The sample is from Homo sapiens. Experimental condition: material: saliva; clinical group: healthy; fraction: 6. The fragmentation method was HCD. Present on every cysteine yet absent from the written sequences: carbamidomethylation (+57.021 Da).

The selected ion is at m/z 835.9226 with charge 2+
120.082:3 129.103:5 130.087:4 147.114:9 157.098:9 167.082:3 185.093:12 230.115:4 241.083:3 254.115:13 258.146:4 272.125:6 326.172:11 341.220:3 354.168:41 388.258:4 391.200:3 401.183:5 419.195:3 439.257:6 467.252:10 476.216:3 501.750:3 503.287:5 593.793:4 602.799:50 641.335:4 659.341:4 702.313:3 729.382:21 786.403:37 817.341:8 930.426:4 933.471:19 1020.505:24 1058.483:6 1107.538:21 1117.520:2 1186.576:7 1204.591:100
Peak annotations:
* 147.114 = y1
* 388.258 = y3
* 503.287 = y4
* 729.382 = y6
* 786.403 = y7
* 933.471 = y8
* 1020.505 = y9
* 1107.538 = y10
* 1204.591 = y11
* 602.799 = y11++
* 659.341 = y12++
* 241.083 = b2
* 354.168 = b3
* 467.252 = b4
* 129.103 = y1-H2O
* 130.087 = y1-NH3
* 258.146 = y2-NH3
* 501.750 = y9-H2O++
* 1186.576 = y11-H2O
* 593.793 = y11-H2O++
* 326.172 = a3
* 439.257 = a4
* 157.098 = int PS-CO
* 167.082 = int PS-H2O
* 185.093 = int PS
* 254.115 = int PSS-H2O
* 272.125 = int PSS
* 419.195 = int PSSF
* 476.216 = int PSSFG
* 120.082 = immonium F
Interpretation: (pyro)-QELLPSSFGPEDLQK (99%)
PTMs: cyclisation to pyroglutamate on the N-terminus | Calculated monoisotopic mass: 1669.8199 Da | Mass error: +6.4 ppm | Matched intensity: 91% | Backbone bonds with an ion: 11 of 14 | Residues whose order the peaks leave open: Q1-E2, P10-E11, L13-Q14